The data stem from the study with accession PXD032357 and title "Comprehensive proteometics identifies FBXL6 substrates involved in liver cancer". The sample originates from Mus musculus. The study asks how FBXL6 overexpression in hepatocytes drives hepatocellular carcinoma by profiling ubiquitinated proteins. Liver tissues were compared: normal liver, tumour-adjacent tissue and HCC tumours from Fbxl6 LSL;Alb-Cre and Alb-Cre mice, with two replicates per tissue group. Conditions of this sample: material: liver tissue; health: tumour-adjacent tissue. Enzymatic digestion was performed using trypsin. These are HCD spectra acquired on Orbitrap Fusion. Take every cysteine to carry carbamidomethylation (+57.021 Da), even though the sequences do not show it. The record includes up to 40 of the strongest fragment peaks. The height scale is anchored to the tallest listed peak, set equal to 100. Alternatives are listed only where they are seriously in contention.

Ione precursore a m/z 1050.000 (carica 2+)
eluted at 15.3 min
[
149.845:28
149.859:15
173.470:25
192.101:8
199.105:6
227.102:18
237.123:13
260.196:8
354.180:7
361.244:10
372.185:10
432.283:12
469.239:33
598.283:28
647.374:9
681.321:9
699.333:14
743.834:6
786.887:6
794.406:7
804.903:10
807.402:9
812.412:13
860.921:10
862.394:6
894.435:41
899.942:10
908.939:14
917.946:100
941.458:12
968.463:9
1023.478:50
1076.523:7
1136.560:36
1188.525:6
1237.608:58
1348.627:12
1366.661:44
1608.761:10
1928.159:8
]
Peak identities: 260.196 (y2), 361.244 (y3), 432.283 (y4), 647.374 (y6), 807.402 (y7), 894.435 (y8), 1023.478 (y9), 1136.560 (y10), 1237.608 (y11), 1366.661 (y12), 804.903 (y13++), 917.946 (y15++), 968.463 (y16++), 862.394 (b6), 1076.523 (b8), 1348.627 (y12-H2O), 908.939 (y15-H2O++), 1188.525 (b9-NH3), 237.123 (a2), 227.102 (int. PE), 354.180 (int. EK[GG]-H2O), 372.185 (int. EK[GG]), 469.239 (int. PEK[GG]), 598.283 (int. PEK[GG]E), 699.333 (int. PEK[GG]ET), 812.412 (int. PEK[GG]ETL)
Likeliest peptide: YTPEK[GG]ETLESCTNATLK
Posterior probability: 0.99
Also possible: none in contention
Matched intensity: 78%; Protein match: Cationic amino acid transporter 2 (Slc7a2, P18581); Protein's organism: Mus musculus; Observed mass: 2097.985 Da; Order not fixed by the main ion series: P3-E4, T12-N13, L16-K17